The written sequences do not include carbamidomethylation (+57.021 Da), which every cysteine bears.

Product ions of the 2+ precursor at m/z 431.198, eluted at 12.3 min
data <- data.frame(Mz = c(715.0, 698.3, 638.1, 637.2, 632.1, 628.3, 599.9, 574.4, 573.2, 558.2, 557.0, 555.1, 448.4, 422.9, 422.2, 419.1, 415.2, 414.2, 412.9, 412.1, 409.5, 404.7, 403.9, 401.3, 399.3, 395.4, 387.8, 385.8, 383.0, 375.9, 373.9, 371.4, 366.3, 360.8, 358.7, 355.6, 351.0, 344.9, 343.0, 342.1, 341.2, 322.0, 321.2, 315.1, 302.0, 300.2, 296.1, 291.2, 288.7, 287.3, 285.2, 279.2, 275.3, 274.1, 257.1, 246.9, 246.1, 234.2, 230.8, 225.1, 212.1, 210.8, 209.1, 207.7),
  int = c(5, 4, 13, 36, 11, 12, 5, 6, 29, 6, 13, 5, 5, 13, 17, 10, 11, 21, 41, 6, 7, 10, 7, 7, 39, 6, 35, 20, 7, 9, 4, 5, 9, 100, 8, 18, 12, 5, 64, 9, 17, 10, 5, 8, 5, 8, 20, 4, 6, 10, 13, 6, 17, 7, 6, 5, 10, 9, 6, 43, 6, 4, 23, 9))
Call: SHAM[Oxidation]NASK - firm, 99%
Modified residues: oxidation on M4
Molecular formula: C33H56N12O13S
Theoretical neutral mass: 860.3811 Da
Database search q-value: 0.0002
Observed mass: 860.381 Da
Stretches of unproven order: S7-K8
Fragment annotation: 225.1 b2 | 234.2 y2 | 296.1 b3 | 387.8 y7(2+) | 419.1 y4 | 422.2 precursor-H2O(2+) | 557.0 b5 | 558.2 b5 13C | 628.3 b6 | 637.2 y6 | 638.1 y6 13C | 698.3 b7-NH3

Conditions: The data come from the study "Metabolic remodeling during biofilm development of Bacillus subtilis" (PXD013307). The sample derives from Bacillus subtilis subsp. subtilis NCIB 3610 = ATCC 6051 = DSM 10. Experimental condition: strain: NCIB 3610; material: pellicle biofilm cells; time: 32 h. The peptides result from digestion with trypsin. Precursor fragmentation: HCD. Fragment masses are of low resolution, good to about 0.5 m/z.